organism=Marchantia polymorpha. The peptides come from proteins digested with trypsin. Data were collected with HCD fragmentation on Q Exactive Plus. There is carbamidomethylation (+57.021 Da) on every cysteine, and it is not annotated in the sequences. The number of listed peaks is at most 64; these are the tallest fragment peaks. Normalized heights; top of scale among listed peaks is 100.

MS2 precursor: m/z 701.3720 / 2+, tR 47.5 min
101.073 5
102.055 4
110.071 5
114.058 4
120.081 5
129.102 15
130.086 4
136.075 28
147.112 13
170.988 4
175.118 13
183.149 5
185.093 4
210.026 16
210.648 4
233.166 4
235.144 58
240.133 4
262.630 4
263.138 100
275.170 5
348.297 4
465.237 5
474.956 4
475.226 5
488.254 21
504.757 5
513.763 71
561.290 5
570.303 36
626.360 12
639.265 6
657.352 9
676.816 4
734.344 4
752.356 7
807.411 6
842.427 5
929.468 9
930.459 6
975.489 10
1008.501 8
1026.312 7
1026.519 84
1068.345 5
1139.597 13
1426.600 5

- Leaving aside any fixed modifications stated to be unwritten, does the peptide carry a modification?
  No, none to report.

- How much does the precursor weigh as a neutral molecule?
  In daltons, 1400.729, from (m/z − 1.00728) × 2.

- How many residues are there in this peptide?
  12 residues long.

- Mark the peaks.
  263.138,b2+
1026.519,y9+
513.763,y9++
235.144,a2+
570.303,y10++
136.075,immonium Y
129.102,y1-H2O+
147.112,y1+
1139.597,y10+
626.360,y5+
929.468,y8+
1008.501,y9-H2O+
275.170,y2+
842.427,y7+
504.757,y9-H2O++
110.071,immonium H
465.237,y8++
185.093,internal-PS
130.086,y1-NH3+

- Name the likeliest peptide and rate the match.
  YVLPSTDHTIQK (confidence 99%)

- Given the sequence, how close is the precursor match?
  m/z (calc) = 701.3723; error = -0.4 ppm.

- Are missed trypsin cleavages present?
  Count: 0.

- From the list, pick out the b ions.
  b2.